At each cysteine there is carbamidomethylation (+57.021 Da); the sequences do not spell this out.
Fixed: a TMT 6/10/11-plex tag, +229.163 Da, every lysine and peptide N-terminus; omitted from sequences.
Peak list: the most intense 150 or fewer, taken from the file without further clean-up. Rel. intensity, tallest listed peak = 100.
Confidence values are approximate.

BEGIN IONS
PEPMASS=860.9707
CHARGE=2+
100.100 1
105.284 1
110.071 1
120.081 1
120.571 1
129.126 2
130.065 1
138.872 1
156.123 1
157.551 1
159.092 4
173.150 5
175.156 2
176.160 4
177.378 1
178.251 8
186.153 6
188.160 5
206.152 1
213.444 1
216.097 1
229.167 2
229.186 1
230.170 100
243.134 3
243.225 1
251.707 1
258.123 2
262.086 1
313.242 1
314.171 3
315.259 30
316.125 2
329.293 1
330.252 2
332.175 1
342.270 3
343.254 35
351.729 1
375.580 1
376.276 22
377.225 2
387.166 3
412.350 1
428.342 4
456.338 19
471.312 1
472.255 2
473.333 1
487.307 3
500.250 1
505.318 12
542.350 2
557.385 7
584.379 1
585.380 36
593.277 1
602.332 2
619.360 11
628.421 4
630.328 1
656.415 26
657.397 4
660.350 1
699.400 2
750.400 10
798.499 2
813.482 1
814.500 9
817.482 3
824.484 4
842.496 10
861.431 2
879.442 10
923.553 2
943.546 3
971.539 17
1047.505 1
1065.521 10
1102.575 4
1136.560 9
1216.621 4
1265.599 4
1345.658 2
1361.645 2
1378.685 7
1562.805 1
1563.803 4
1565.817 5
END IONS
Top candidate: ILEAWEMNEK (99%)
Monoisotopic mass: 1719.9271 Da | Explained intensity: 81% | Bond coverage: 9 of 9 | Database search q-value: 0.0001 | Protein: Serine/threonine-protein phosphatase 6 regulatory subunit 3 (PPP6R3, Q5H9R7) | Residues: 437-446 | Species: Homo sapiens | Residues whose order the peaks leave open: none
Matched peaks: 230.170 [tag ion]; 585.380 [b3]; 343.254 [b1]; 315.259 [a1]; 656.415 [b4]; 376.276 [y1]; 456.338 [b2]; 971.539 [b6]; 505.318 [y2]; 619.360 [y3]; 750.400 [y4]; 879.442 [y5]; 1065.521 [y6]; 842.496 [b5]; 814.500 [a5]; 1136.560 [y7]; 557.385 [a3]; 1378.685 [y9]; 428.342 [a2]; 824.484 [b5-H2O]; 1265.599 [y8]; 1216.621 [b8]; 1102.575 [b7]; 159.092 [immonium W]; 628.421 [a4]; 943.546 [a6]; 487.307 [y2-H2O]; 387.166 [internal EAW]; 243.134 [internal LE]; 314.171 [internal LEA]; 602.332 [y3-NH3]; 258.123 [internal AW]; 1345.658 [b9]; 129.126 [tag reporter]; 500.250 [internal LEAW]; 1047.505 [y6-H2O]

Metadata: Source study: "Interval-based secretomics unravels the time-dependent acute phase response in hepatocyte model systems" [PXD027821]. Taxon: Homo sapiens. Sample details: material: secretome (cell culture supernatant). Proteolysis: trypsin. Which instrument? Q Exactive.